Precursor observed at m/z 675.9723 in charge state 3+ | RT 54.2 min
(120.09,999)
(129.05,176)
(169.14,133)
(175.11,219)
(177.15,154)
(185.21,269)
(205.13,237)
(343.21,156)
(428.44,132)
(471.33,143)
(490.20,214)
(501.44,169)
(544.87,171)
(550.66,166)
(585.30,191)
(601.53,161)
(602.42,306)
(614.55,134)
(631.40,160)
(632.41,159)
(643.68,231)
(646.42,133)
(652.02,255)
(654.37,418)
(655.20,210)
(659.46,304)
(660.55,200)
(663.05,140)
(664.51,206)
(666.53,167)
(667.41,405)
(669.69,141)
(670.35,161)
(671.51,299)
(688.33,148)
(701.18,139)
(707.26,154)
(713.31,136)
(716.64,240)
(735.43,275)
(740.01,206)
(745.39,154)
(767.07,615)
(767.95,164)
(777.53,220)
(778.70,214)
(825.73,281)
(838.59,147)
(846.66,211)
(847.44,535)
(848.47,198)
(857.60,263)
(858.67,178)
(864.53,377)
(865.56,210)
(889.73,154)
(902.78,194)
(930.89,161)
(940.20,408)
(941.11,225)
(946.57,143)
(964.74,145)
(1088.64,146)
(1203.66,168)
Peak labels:
F immonium: 120.09
y14²⁺: 767.07
y17²⁺: 940.20
y8: 864.53
y11²⁺: 602.42
y12²⁺: 652.02
y13²⁺: 716.64
b2: 205.13
y7: 777.53
y1: 175.11
y4: 490.20
y8 isotope: 865.56
y10²⁺: 544.87
y9²⁺: 501.44
y11: 1203.66
y3: 343.21
a2: 177.15
y10: 1088.64
Best candidate: FGEC[+57.0215]TEVDSHSSSLFAPR
P(correct): 99%
Formula: C86H128N24O31S
Monoisotopic mass: 2024.8898 Da
Bonds covered: 13 of 17
Protein: Clu domain-containing protein (TGME49_240380, S8F7I2)
Location: 3939-3956
Protein's organism: Toxoplasma gondii
Observed mass: 2024.895 Da
Order taken from the database: E3-C4, S12-L14, A16-P17

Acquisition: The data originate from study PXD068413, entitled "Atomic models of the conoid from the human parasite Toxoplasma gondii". The material is from Toxoplasma gondii. Protein digestion was performed with trypsin. Acquisition was done on Orbitrap Eclipse. MS2 resolution: low (0.5 m/z tolerance).